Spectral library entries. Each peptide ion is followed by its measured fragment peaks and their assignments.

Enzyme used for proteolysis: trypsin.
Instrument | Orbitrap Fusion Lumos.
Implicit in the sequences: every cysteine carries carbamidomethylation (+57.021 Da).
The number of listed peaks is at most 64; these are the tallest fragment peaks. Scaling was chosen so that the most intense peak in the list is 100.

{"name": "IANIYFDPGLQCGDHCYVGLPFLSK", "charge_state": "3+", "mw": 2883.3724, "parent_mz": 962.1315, "mz": [120.080,129.102,130.086,136.076,147.112,155.081,157.133,183.112,185.128,186.087,200.139,216.134,217.133,228.134,234.145,245.128,249.159,254.148,268.165,270.108,271.176,277.155,283.145,299.171,311.138,347.228,358.212,367.234,384.260,391.198,396.225,412.255,417.211,426.164,445.245,462.239,494.295,530.291,573.338,591.350,594.732,715.324,728.301,761.450,851.379,865.358,1023.576,1025.394,1060.350,1062.408,1188.442,1189.472,1287.516,1320.690,1321.673,1344.541,1429.644,1457.620,1457.645,1459.610,1572.667,1673.754,1950.922,2047.968], "abundance": [5,6,4,16,9,7,15,4,33,16,42,6,16,12,23,24,9,8,6,5,6,7,7,100,4,20,17,9,19,7,6,12,15,6,11,8,8,5,5,97,4,5,8,24,5,10,4,4,4,8,7,9,24,7,4,32,7,18,17,8,6,6,6,92], "ann": ["imm F","y1-H2O+","y1-NH3+","imm Y","y1+","internal PG","a2+","","b2+","internal AN","internal NI-CO","y2-H2O+","internal PF-CO","internal NI","y2+","internal PF","internal IY-CO","","internal PGL","internal DPG","a3+","internal IY","internal YF-CO","b3+","internal YF","y3+","internal LPF","internal VGLP","a4+","internal NIY","internal PGLQ","b4+","","internal YFD","internal PFLS","","y4+","","y5-H2O+","y5+","","","","y7+","b15++","","","","","","","","","","","","","","","","","","y17+","y18+"]}
Conf.: near certain

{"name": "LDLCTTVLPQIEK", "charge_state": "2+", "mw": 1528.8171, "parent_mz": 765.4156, "mz": [129.102,131.118,133.043,147.113,171.076,183.113,201.123,226.118,229.118,234.091,244.074,246.124,258.144,262.085,274.122,276.155,284.160,296.196,302.172,327.111,338.181,339.203,341.220,342.202,345.122,359.228,381.173,389.150,389.239,411.222,415.255,440.253,444.191,452.287,458.208,462.201,468.245,486.261,490.195,500.274,502.230,517.298,547.290,555.221,557.274,575.289,579.314,581.329,596.334,614.349,672.301,709.424,727.434,775.408,826.502,927.549,992.577,1010.589,1028.596,1062.593,1079.604,1188.626,1301.702,1624.867], "abundance": [2,5,9,4,2,4,10,14,22,2,2,3,5,3,7,5,6,3,2,2,3,16,2,11,5,3,2,6,12,3,2,2,4,3,2,2,12,2,2,2,3,3,2,2,3,3,3,3,5,100,3,3,36,4,16,25,3,3,33,2,4,14,2,15], "ann": ["y1-H2O+","","imm C(cam)","y1+","","","a2+","internal PQ","b2+","internal CT-CO","internal CT-H2O","","y2-H2O+","internal CT","internal LC","y2+","internal TTV-H2O","","internal TTV","","","internal LPQ","","b3+","","","","internal DLC","y3+","","internal TTVL","","","internal LPQI","","internal CTTV","internal PQIE","","internal DLCT","y4-NH3+","b4+","y4+","","","","","","","y5-H2O+","y5+","","y6-H2O+","y6+","","y7+","y8+","","y9-H2O+","y9+","","","y10+","y11+",""]}
Conf.: near certain

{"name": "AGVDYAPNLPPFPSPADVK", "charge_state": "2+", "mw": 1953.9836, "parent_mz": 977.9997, "mz": [120.080,129.102,136.076,147.113,207.113,212.103,215.101,228.134,235.107,246.182,247.108,251.103,272.123,279.096,283.141,284.122,297.191,305.145,318.144,325.186,333.144,342.180,343.159,350.133,355.197,361.206,369.174,383.193,396.223,404.182,407.152,414.198,450.198,461.203,468.206,475.216,478.182,498.268,506.225,526.265,529.297,532.236,549.264,567.274,577.257,616.328,638.361,666.359,695.367,713.381,809.381,850.447,860.452,908.449,926.458,957.503,1036.543,1054.554,1133.563,1167.635,1361.695,1378.734,1380.728,1449.757], "abundance": [2,2,5,2,2,14,2,3,5,3,2,4,4,4,3,4,2,2,2,11,2,5,8,5,2,2,6,2,2,4,4,2,3,4,5,2,6,2,4,8,16,3,3,2,4,2,2,7,4,31,27,3,6,4,5,14,6,100,2,5,2,22,3,3], "ann": ["imm F","y1-H2O+","imm Y","y1+","internal YA-CO","internal PN","internal VD","b3+","internal YA","y2+","","internal DY-CO","internal GVD","internal DY","internal APN","internal PAD","","","","internal PNL","","internal PPF","b4+","internal DYA","","y3+","","internal PADV","internal APNL","","","","","","internal PSPAD","","","","b5+","internal PPFPS","y5+","","a6+","internal PSPADV","b6+","y6+","","internal PNLPPF","y7-H2O+","y7+","","","y8+","","","y9+","y10-H2O+","y10+","","y11+","y13-NH3+","y13+","","y14+"]}
Conf.: near certain

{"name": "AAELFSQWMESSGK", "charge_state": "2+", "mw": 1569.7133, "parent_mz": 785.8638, "mz": [101.070,102.055,115.086,120.081,129.102,136.076,143.081,147.112,159.092,178.191,197.128,201.086,204.133,215.139,216.097,225.124,233.164,235.108,243.133,244.130,261.090,261.159,272.123,291.166,314.169,315.141,318.127,339.199,341.144,357.213,363.165,372.191,374.170,378.197,385.207,402.177,419.194,429.159,447.170,454.231,471.220,487.250,489.232,504.280,507.240,533.217,534.205,549.240,620.269,638.280,662.254,824.359,934.415,935.396,936.376,952.412,1021.439,1022.430,1039.449,1168.503,1186.516,1299.603,1428.645,1470.774], "abundance": [4,13,34,15,6,3,68,5,7,6,8,11,13,13,8,3,9,3,13,5,4,5,100,18,10,3,4,3,4,7,6,4,9,41,19,13,6,4,5,3,3,4,11,7,34,4,3,4,3,43,3,54,3,12,3,15,5,4,84,8,77,11,4,6], "ann": ["imm Q","imm E","a2+","imm F","y1-H2O+","","b2+","y1+","imm W","","","internal AE","y2+","internal EL-CO","internal SQ","internal EL-H2O","internal LF-CO","internal FS","internal EL","a3+","internal ME","internal LF","b3+","y3+","internal AEL","","internal WM","","","a4+","internal FSQ","","","y4+","b4+","internal SQW","","internal WME-H2O","internal WME","","","","y5-H2O+","","y5+","internal SQWM","","","y6-H2O+","y6+","","y7+","","y8-NH3+","","y8+","y9-H2O+","y9-NH3+","y9+","y10-H2O+","y10+","y11+","y12+",""]}
Conf.: near certain

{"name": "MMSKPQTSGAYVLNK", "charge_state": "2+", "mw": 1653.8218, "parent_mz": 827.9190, "mz": [104.052,110.071,129.102,130.086,136.076,147.113,187.090,198.123,209.092,216.134,226.118,235.093,243.144,244.128,261.155,263.088,274.185,309.155,327.167,329.161,347.174,350.119,374.239,402.283,460.209,473.310,478.223,524.244,542.254,561.268,579.280,580.802,606.266,636.375,653.361,677.318,687.305,705.321,757.387,764.428,776.383,786.372,787.362,804.391,809.358,810.400,851.456,917.475,919.450,920.444,952.509,1001.452,1016.502,1019.471,1031.513,1063.552,1080.561,1142.574,1159.594,1177.316,1177.617,1182.531,1281.594,1392.743], "abundance": [5,3,100,7,13,14,17,17,4,76,25,24,4,12,34,21,4,6,11,3,7,16,21,5,3,9,6,7,13,3,5,3,3,6,4,9,11,17,4,5,6,5,4,23,3,5,12,7,4,5,13,6,3,21,5,3,4,3,15,3,92,15,9,3], "ann": ["imm M","","y1-H2O+","y1-NH3+","imm Y","y1+","","internal PQ-CO","","internal SK","internal PQ","a2+","y2-H2O+","y2-NH3+","y2+","b2+","","internal PQT-H2O","internal PQT","internal MSK-H2O","internal MSK","b3+","y3+","","b4-H2O+","y4+","","","internal PQTSGA","","","y11-NH3++","","y5+","y12++","","","","","y7+","","","","","","","y8+","","","","y9+","b10-H2O+","","b10+","","","y10+","","","","y11+","b11+","b12+","y13+"]}
Conf.: near certain